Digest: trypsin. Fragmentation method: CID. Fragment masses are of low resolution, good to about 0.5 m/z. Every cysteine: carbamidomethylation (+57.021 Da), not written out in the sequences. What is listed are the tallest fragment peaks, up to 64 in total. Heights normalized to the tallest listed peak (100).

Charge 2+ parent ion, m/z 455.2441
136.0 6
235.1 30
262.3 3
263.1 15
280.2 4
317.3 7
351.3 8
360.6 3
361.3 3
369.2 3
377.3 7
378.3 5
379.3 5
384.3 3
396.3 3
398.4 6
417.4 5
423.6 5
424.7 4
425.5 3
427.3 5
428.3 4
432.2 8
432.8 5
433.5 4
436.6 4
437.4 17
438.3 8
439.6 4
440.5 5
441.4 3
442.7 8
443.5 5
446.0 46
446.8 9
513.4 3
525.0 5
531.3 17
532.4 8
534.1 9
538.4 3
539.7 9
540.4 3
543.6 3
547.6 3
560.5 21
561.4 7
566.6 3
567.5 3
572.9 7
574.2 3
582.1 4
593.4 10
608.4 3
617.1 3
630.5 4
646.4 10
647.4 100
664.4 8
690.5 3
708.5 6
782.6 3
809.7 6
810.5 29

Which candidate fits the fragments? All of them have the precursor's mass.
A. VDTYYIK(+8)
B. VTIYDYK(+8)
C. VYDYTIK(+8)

Answer: C
Looking at matched b and y ions, we get 1 for A, 2 for B and 6 for C.

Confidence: 95%
Ion assignments: immonium Y at 136.0; a2 at 235.1; b2 at 263.1; y3-H2O at 351.3; y3 at 369.2; parent-H2O²⁺ at 446.0; y5 at 647.4; y6 at 810.5